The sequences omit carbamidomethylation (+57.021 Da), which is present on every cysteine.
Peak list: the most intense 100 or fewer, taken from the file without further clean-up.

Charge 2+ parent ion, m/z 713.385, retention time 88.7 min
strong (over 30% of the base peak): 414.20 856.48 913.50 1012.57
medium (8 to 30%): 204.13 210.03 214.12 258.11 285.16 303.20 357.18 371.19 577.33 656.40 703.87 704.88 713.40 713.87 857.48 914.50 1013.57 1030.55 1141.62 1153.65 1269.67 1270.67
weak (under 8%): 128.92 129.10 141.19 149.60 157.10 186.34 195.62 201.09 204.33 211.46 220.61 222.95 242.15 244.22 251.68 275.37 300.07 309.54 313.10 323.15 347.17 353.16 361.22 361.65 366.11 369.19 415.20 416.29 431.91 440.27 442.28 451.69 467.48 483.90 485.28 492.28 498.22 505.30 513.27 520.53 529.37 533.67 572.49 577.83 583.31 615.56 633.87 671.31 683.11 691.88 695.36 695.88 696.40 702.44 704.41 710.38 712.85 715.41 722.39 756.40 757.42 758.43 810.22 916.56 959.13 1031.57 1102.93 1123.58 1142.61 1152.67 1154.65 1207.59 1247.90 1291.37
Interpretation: (+43.01)-IGAEVGPDDILVGK, good
Chemical formula: C62H104N16O22; Calculated mass: 1424.7511 Da; Intensity explained: 53%; Cleavages seen: 10 of 13; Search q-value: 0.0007; Organism: Dehalococcoides mccartyi; Residues the ladder does not order: P7-D9, G13-K14
Matched peaks:
m/z 129.10: a1
m/z 157.10: b1
m/z 201.09: AE internal
m/z 204.13: y2
m/z 214.12: b2
m/z 258.11: GAE internal
m/z 285.16: b3
m/z 303.20: y3
m/z 357.18: GAEV internal
m/z 414.20: b4
m/z 415.20: b4 isotope
m/z 416.29: y4
m/z 485.28: a5
m/z 513.27: b5
m/z 529.37: y5
m/z 856.48: y8
m/z 857.48: y8 isotope
m/z 913.50: y9
m/z 914.50: y9 isotope
m/z 1012.57: y10
m/z 1013.57: y10 isotope
m/z 1141.62: y11
m/z 1142.61: y11 isotope
m/z 1269.67: y13
m/z 1270.67: y13 isotope

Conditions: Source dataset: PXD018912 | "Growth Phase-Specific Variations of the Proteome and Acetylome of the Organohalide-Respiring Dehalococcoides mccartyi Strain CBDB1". The sample was sourced from Dehalococcoides mccartyi CBDB1. Sample conditions: strain: CBDB1; material: cells; medium: carbonate-buffered synthetic medium with acetate, hydrogen and 1,2,3-trichlorobenzene. The peptides result from digestion with trypsin.